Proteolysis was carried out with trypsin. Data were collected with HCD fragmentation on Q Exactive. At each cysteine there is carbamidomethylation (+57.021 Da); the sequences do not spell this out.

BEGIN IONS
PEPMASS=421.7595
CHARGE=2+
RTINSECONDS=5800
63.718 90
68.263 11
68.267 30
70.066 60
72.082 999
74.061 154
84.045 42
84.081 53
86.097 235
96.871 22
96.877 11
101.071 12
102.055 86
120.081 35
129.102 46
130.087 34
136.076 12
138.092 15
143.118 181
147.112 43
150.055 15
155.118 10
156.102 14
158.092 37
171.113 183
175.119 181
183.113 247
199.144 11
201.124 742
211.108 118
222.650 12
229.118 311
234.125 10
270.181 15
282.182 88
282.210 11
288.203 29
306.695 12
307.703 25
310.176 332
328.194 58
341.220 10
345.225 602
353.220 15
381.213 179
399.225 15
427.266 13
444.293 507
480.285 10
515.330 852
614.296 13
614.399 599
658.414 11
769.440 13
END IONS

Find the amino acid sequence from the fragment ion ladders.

The precursor ion at m/z 421.7595 carries charge 2+, so its neutral mass is 841.504 Da.

Start at 19.018 (water plus a proton) and follow the y series from the C-terminus:
y1 175.119: +156.101 = R
y2 288.203: +113.084 = L/I
y3 345.225: +57.022 = G
y4 444.293: +99.068 = V
y5 515.330: +71.037 = A
y6 614.399: +99.069 = V
How far from the last y ion to MH+? 228.11 = maybe D + L/I, or E + V, or M + P; order not shown

b ladder, read from the N-terminal end, beginning with a proton (1.007):
b2 229.118: +228.111 = maybe D + L/I, or E + V, or M + P; order not shown
b4 399.225: +170.107 = maybe A + V, or G + L/I; order not shown

From these steps alone: (228.111 Da)VAVGLR. Mass does not tell L from I, so L stands for either.

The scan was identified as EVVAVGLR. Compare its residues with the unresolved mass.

228.111: EV, 228.111 by calculation
Its calculated mass is 841.502 Da, and the precursor gives 841.504.

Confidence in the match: 99%
Interpreted peaks: immonium V at 72.082 | immonium E-H2O at 84.045 | immonium L/I at 86.097 | a1 at 102.055 | int. VA-CO at 143.118 | y1-NH3 at 158.092 | int. VA at 171.113 | y1 at 175.119 | int. VV at 199.144 | a2 at 201.124 | b2-H2O at 211.108 | y4^2 at 222.650 | b2 at 229.118 | int. VVA at 270.181 | y2 at 288.203 | y6^2 at 307.703 | b3-H2O at 310.176 | y3-NH3 at 328.194 | int. AVGL at 341.220 | y3 at 345.225 | b4-H2O at 381.213 | b4 at 399.225 | y4-NH3 at 427.266 | y4 at 444.293 | b5-H2O at 480.285 | y5 at 515.330 | y6 at 614.399